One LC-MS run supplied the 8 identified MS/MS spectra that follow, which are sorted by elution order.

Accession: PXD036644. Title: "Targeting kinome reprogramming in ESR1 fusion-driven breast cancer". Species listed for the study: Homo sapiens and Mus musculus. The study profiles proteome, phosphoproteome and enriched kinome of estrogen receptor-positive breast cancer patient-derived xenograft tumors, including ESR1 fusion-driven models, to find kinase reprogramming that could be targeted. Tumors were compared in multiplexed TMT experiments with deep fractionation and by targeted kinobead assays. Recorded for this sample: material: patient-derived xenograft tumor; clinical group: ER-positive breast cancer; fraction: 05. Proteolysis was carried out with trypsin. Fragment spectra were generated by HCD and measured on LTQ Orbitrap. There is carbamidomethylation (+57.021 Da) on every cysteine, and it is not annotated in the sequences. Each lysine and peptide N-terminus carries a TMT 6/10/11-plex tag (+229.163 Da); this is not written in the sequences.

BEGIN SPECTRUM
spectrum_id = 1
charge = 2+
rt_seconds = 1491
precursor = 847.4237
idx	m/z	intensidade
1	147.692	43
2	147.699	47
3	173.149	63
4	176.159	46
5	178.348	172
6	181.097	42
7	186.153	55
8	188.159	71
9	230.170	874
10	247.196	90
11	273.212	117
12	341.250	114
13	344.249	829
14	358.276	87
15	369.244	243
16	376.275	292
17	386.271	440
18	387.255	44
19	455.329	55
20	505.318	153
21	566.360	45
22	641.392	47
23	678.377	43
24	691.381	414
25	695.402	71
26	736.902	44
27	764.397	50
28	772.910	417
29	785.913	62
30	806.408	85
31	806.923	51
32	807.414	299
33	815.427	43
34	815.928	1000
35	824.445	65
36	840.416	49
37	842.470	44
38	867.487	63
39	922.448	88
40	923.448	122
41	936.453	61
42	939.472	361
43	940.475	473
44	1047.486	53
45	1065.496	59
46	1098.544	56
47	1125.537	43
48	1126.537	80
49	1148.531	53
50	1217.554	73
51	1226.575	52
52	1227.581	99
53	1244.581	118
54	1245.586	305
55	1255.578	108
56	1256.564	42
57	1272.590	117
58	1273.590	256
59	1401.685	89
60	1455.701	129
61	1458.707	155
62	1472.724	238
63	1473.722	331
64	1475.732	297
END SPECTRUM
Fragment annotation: y1 +K (376.275), y2 +E (505.318), y4 +GE (691.381), y5 +D (806.408), b1 +R (386.271), y9-64 (1244.581), b3-64 (566.360), b4-64 (695.402), b5-64 (824.445), b6-64 (939.472), b8-64 (1125.537), a1 (358.276), a2 (455.329), parent-64^2 (815.427), tag ion (230.170)
Candidates, best first:
1. RPM(+15.99)EEDGEEK - 90%

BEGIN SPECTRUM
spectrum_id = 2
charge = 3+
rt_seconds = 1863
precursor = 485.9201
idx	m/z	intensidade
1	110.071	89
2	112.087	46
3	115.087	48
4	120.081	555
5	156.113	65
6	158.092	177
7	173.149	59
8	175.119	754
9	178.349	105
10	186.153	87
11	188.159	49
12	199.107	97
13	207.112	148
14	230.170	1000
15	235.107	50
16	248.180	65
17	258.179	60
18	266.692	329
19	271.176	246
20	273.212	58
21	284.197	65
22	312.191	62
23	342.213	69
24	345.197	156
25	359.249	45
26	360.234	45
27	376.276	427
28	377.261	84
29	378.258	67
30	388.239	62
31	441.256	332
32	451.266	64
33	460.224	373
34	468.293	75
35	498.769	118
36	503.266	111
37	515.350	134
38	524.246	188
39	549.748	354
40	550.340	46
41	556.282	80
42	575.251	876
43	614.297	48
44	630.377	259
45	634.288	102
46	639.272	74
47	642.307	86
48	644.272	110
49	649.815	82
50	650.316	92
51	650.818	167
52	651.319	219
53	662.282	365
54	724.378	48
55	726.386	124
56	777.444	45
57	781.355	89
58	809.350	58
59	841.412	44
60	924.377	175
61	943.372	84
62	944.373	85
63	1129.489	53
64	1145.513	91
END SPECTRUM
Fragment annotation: y1 +K (376.276), y2^2 +R (266.692), y5^2 +SFD (441.256), y6^2 +D (498.769), y7^2 +D (556.282), b1 +D (345.197), b2 +D (460.224), b3 +D (575.251), b4 +S (662.282), b5 +F (809.350), b6 +D (924.377), y1-17 (359.249), y2-17 (515.350), y2-17^2 (258.179), y3-17 (630.377), y4-17 (777.444), b4-18 (644.272), a4 (634.288), a5 (781.355), internal-SF-28 (207.112), internal-SF (235.107), Imm-R-17 (112.087), Imm-F (120.081), tag ion (230.170)
Candidates, best first:
1. DDDSFDRK - 99%

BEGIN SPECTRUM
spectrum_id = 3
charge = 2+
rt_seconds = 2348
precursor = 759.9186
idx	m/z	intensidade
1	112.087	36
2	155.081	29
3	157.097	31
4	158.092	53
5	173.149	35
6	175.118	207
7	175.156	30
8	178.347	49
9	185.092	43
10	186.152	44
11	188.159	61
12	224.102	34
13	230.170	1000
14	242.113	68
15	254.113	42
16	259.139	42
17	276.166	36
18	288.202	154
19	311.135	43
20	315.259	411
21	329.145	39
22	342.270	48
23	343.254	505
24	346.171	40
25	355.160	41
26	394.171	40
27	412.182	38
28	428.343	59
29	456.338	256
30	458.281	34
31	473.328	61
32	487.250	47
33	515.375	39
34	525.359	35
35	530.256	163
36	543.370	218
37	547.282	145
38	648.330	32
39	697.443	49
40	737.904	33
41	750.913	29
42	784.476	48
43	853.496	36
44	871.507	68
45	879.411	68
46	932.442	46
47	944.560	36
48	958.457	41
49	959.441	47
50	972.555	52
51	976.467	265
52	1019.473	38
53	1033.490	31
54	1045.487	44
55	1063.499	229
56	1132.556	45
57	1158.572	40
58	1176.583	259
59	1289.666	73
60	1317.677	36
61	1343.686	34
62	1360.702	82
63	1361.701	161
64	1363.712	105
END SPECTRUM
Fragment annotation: y1 +R (175.118), y2 +T (276.166), y5 +PSS (547.282), y6 +T (648.330), y9 +GSS (879.411), y10 +P (976.467), y11 +S (1063.499), y12 +I (1176.583), b1 +I (343.254), b2 +I (456.338), b3 +S (543.370), b5 +PG (697.443), b6 +S (784.476), b7 +S (871.507), b8 +T (972.555), y1-17 (158.092), y2-17 (259.139), y3-17 (346.171), y5-17 (530.256), y10-18 (958.457), y10-17 (959.441), y11-18 (1045.487), y12-18 (1158.572), b3-18 (525.359), b7-18 (853.496), a1 (315.259), a2 (428.343), a3 (515.375), a8 (944.560), parent-18^2 (750.913), internal-PG (155.081), internal-SP-28 (157.097), internal-SP (185.092), internal-SPG-18 (224.102), internal-SPG (242.113), internal-SPGS (329.145), Imm-R-17 (112.087), tag ion (230.170)
Candidates, best first:
1. IISPGSSTPSSTR - 99%

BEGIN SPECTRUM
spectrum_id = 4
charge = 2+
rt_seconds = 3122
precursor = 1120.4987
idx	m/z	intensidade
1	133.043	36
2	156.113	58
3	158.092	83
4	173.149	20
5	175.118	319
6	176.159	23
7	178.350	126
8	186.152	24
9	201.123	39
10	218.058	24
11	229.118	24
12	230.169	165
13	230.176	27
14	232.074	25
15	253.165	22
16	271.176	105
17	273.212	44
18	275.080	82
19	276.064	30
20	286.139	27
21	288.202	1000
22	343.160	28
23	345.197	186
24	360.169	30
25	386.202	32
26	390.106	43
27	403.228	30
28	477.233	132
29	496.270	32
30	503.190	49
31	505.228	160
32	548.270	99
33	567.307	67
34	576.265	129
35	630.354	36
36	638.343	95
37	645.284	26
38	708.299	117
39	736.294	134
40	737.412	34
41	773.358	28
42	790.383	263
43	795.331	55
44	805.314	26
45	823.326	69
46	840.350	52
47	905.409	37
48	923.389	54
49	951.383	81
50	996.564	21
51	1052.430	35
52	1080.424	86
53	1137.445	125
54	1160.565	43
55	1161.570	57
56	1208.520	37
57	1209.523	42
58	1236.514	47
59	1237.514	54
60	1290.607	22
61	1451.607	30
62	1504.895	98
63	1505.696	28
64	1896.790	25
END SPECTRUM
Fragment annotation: y1 +R (175.118), y2 +L (288.202), y3 +D (403.228), y6 +GGI (630.354), y7 +C (790.383), y8 +D (905.409), y11 +GVV (1160.565), b1 +D (345.197), b2 +C (505.228), b3 +A (576.265), b4 +C (736.294), b5 +S (823.326), b6 +Q (951.383), b7 +E (1080.424), b8 +G (1137.445), b9 +V (1236.514), y1-17 (158.092), y2-17 (271.176), y3-17 (386.202), y7-17 (773.358), b5-18 (805.314), a2 (477.233), a3 (548.270), a4 (708.299), a5 (795.331), a6 (923.389), a7 (1052.430), a9 (1208.520), internal-ID-28 (201.123), internal-CG (218.058), internal-ID (229.118), internal-CA (232.074), internal-CGG (275.080), internal-DC (276.064), internal-EGV (286.139), internal-GGID (343.160), internal-DCGG (390.106), Imm-C(cam) (133.043), tag ion (230.169), y11+i (1161.570), a9+i (1209.523), b9+i (1237.514)
Candidates, best first:
1. DCACSQEGVVDCGGIDLR - 99%

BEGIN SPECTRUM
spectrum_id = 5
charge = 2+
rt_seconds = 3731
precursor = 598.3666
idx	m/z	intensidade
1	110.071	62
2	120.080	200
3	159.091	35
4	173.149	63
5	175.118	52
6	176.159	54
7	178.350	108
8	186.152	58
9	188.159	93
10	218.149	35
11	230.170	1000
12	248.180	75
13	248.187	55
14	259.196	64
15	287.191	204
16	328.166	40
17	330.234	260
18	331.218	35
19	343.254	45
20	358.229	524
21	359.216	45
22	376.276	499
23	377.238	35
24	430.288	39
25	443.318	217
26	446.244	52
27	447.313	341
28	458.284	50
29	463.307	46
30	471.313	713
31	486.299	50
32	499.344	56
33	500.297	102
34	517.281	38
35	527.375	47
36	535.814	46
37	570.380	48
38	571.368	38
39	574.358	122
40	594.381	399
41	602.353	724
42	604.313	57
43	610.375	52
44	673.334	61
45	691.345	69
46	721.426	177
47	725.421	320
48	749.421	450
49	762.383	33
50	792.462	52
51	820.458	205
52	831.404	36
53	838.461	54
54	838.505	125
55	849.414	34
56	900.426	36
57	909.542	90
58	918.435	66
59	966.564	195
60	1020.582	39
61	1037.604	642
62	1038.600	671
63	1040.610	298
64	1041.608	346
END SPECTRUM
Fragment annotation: y1 +K (376.276), y2 +A (447.313), y3 +F (594.381), y4 +M (725.421), y5 +L (838.505), y6 +A (909.542), b1 +G (287.191), b2 +A (358.229), b3 +L (471.313), b4 +M (602.353), b5 +F (749.421), b6 +A (820.458), y2-17 (430.288), a1 (259.196), a2 (330.234), a3 (443.318), a4 (574.358), a5 (721.426), a6 (792.462), Imm-F (120.080), tag ion (230.170)
Candidates, best first:
1. GALMFAK - 99%

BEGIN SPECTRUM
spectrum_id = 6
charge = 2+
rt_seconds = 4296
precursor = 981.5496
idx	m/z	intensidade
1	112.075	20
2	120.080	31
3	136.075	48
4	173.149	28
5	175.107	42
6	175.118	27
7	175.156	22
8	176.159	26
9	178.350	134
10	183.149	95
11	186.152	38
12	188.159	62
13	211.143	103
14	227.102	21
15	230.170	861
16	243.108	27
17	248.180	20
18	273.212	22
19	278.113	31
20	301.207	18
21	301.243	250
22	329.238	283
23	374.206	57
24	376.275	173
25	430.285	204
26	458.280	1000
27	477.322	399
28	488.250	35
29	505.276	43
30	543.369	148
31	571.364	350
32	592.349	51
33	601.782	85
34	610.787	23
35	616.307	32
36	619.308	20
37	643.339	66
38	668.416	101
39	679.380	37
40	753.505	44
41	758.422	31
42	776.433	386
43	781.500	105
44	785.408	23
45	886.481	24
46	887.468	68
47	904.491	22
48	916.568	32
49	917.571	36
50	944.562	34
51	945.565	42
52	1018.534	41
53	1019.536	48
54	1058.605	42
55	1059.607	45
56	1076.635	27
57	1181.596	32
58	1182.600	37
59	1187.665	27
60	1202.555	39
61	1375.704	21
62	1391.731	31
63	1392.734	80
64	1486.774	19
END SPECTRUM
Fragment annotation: y1 +K (376.275), y2 +T (477.322), y3 +D (592.349), y4 +S (679.380), y5 +P (776.433), y6 +Q (904.491), y7 +N (1018.534), y8 +Y (1181.596), y10 +PL (1391.731), b1 +V (329.238), b2 +E (458.280), b3 +L (571.364), b4 +P (668.416), b5 +L (781.500), b6 +Y (944.562), b7 +N (1058.605), y5-18 (758.422), y6-18 (886.481), y6-17 (887.468), a1 (301.243), a2 (430.285), a3 (543.369), a5 (753.505), a6 (916.568), internal-LP-28 (183.149), internal-LP (211.143), internal-NQ (243.108), internal-YN (278.113), internal-PLY (374.206), internal-PLYN (488.250), internal-PLYNQ (616.307), Imm-Y (136.075), tag ion (230.170), a6+i (917.571), y7+i (1019.536), b7+i (1059.607), y8+i (1182.600)
Candidates, best first:
1. VELPLYNQPSDTK - 99%

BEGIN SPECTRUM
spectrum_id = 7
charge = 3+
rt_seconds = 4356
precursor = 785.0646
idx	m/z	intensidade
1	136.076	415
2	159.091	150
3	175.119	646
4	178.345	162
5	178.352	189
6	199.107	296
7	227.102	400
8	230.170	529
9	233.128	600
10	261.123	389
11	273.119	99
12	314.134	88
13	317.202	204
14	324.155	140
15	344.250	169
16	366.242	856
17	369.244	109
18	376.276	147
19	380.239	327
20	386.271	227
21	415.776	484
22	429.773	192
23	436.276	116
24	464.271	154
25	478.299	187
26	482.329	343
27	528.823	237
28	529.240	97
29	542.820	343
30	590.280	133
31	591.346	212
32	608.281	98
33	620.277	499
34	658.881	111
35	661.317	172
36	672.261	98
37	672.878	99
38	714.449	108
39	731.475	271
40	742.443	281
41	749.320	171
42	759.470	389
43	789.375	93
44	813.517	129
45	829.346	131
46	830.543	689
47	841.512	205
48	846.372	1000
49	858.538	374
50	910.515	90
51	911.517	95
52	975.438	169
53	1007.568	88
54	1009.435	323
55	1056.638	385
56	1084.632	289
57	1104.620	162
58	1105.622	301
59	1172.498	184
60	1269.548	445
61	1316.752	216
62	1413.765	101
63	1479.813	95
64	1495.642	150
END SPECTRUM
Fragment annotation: y1 +R (175.119), y5 (620.277), y6 +E (749.320), y7 +P (846.372), y8 +Y (1009.435), y9 +Y (1172.498), y10 +P (1269.548), y12 +PE (1495.642), b1 +R (386.271), b4 +LPY (759.470), b4^2 (380.239), b5 +V (858.538), b5^2 (429.773), b6^2 +P (478.299), b7 +E (1084.632), b7^2 (542.820), b8^2 +P (591.346), b9^2 +Y (672.878), y2-17 (273.119), y7-17 (829.346), b2-17 (482.329), b4-17 (742.443), b5-17 (841.512), a4 (731.475), a5 (830.543), a7 (1056.638), internal-PE-28 (199.107), internal-PE (227.102), internal-PY-28 (233.128), internal-PY (261.123), internal-PES (314.134), internal-PEP (324.155), internal-PESGWD (672.261), Imm-Y (136.076), Imm-W (159.091), tag ion (230.170)
Candidates, best first:
1. RLPYVPEPYYPESGWDR - 99%
Likely interfering peptide: DNMAQEGVILDDVDSSVCR/3 at m/z 784.71, with b3 (590.280), y5 (608.281), b4 (661.317), b5 (789.375), b7 (975.438)

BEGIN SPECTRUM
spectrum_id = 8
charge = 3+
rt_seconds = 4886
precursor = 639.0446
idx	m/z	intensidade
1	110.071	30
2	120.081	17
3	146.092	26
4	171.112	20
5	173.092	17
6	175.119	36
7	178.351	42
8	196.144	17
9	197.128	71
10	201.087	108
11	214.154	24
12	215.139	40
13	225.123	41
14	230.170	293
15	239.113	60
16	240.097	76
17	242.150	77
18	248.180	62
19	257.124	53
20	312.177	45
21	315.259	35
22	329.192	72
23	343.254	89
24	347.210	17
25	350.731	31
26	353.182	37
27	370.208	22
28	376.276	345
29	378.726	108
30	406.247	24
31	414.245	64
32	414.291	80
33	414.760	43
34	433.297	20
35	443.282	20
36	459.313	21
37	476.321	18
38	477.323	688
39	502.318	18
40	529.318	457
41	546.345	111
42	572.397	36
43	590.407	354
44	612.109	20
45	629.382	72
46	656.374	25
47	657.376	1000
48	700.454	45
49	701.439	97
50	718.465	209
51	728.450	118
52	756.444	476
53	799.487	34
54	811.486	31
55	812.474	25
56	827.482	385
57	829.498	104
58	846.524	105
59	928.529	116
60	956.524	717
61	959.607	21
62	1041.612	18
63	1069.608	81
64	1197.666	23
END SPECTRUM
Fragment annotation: y1 +K (376.276), y2 +T (477.323), y3 +L (590.407), y4 +Q (718.465), y5 +Q (846.524), y6 +I (959.607), b1 +L (343.254), b2 +A (414.291), b3 +D (529.318), b4 +Q (657.376), b5 +V (756.444), b6 +A (827.482), b7 +E (956.524), b8 +I (1069.608), b9 +Q (1197.666), y2-18 (459.313), y3-18 (572.397), y4-18 (700.454), y4-17 (701.439), y4-18^2 (350.731), y5-17 (829.498), y5-18^2 (414.760), a1 (315.259), a4 (629.382), a5 (728.450), a6 (799.487), a7 (928.529), a8 (1041.612), internal-VA (171.112), internal-AE-28 (173.092), internal-LT-18 (197.128), internal-AE (201.087), internal-IQ-28 (214.154), internal-LT (215.139), internal-IQ (242.150), internal-QQ (257.124), internal-IQQ (370.208), tag ion (230.170)
Candidates, best first:
1. LADQVAEIQQLTK - 99%